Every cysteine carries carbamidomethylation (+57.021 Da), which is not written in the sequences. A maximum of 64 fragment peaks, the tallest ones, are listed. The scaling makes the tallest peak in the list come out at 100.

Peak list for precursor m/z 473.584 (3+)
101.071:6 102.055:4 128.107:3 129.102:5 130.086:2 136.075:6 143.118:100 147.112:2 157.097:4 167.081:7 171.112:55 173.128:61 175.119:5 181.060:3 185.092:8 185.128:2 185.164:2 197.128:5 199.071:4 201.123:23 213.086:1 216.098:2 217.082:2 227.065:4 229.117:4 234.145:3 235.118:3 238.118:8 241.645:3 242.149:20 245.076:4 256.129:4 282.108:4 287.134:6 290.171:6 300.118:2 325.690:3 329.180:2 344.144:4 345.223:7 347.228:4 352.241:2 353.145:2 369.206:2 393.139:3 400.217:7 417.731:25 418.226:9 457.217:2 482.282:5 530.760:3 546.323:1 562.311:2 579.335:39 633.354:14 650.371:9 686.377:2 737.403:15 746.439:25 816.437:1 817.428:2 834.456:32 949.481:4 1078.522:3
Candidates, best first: {"GLAVEDPSAPHGLR": "confident"}
Molecular formula: C61H99N19O20; Calculated mass: 1417.7314 Da; From protein: Lipoxygenase (VLXC, A0A0R0IYE6); Location: 610-623; Species: Glycine max; Neutral mass: 1417.730 Da
Assignments:
101.071 6 n/a
102.055 4 immonium E
128.107 3 n/a
129.102 5 n/a
130.086 2 n/a
136.075 6 n/a
143.118 100 a2
147.112 2 n/a
157.097 4 internal PS-CO
167.081 7 internal PS-H2O
171.112 55 b2
173.128 61 n/a
175.119 5 y1
181.060 3 n/a
185.092 8 internal PS
185.128 2 internal LA
185.164 2 n/a
197.128 5 n/a
199.071 4 n/a
201.123 23 internal VE-CO
213.086 1 internal DP
216.098 2 n/a
217.082 2 internal ED-CO
227.065 4 internal ED-H2O
229.117 4 internal VE
234.145 3 n/a
235.118 3 internal PH
238.118 8 internal PSA-H2O
241.645 3 y4^2
242.149 20 b3
245.076 4 internal ED
256.129 4 internal PSA
282.108 4 internal DPS-H2O
287.134 6 n/a
290.171 6 y5^2
300.118 2 internal DPS
325.690 3 y6^2
329.180 2 n/a
344.144 4 internal VED
345.223 7 y3
347.228 4 n/a
352.241 2 n/a
353.145 2 n/a
369.206 2 y7^2
393.139 3 n/a
400.217 7 n/a
417.731 25 y8^2
418.226 9 n/a
457.217 2 n/a
482.282 5 y4
530.760 3 y10-H2O^2
546.323 1 n/a
562.311 2 y5-NH3
579.335 39 y5
633.354 14 n/a
650.371 9 y6
686.377 2 n/a
737.403 15 y7
746.439 25 n/a
816.437 1 n/a
817.428 2 y8-NH3
834.456 32 y8
949.481 4 y9
1078.522 3 y10

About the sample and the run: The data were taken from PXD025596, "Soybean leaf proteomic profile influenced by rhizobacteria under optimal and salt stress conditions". The sample analysed here came from Glycine max. Experimental condition: material: leaf; setting: growth chamber, vermiculite; time: 28 days after planting. Proteins were proteolysed with trypsin. MS instrument: Q Exactive HF.